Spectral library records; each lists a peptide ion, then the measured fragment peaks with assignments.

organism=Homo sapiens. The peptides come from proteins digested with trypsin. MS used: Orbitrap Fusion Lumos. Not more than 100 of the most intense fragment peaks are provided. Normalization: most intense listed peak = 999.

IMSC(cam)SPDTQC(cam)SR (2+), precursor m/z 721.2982
[115.689, 23] [115.843, 19] [119.827, 19] [129.104, 31] [146.140, 22]
[149.204, 23] [151.426, 24] [152.977, 23] [153.822, 22] [158.965, 300]
[161.268, 23] [169.135, 228] [171.243, 22] [175.120, 38] [y1] [213.035, 35]
[213.803, 26] [217.139, 586] [a2] [219.082, 27] [MS internal] [244.095, 116] [245.134, 226] [b2]
[245.838, 26] [248.072, 116] [SC(cam) internal] [254.620, 25] [262.153, 44] [y2] [314.156, 42] [b3-H2O]
[317.094, 28] [SC(cam)S-H2O internal] [332.168, 61] [b3] [335.105, 43] [SC(cam)S internal] [361.104, 56] [422.187, 73] [y3]
[425.170, 28] [432.192, 123] [y7++] [448.922, 37] [466.703, 50] [y8-H2O++] [474.185, 37] [b4-H2O]
[475.706, 52] [y8++] [550.249, 55] [y4] [555.723, 39] [y9++] [563.596, 28] [599.240, 34] [y10++]
[651.294, 200] [y5] [653.744, 820] [712.803, 38] [766.323, 60] [y6] [863.377, 999] [y7]
[933.375, 31] [y8-NH3] [950.408, 536] [y8] [977.467, 34] [1015.491, 42] [1110.439, 168] [y9]
[1180.450, 50] [b10] [1197.473, 867] [y10] [1328.514, 85] [y11]
Match probability: 0.99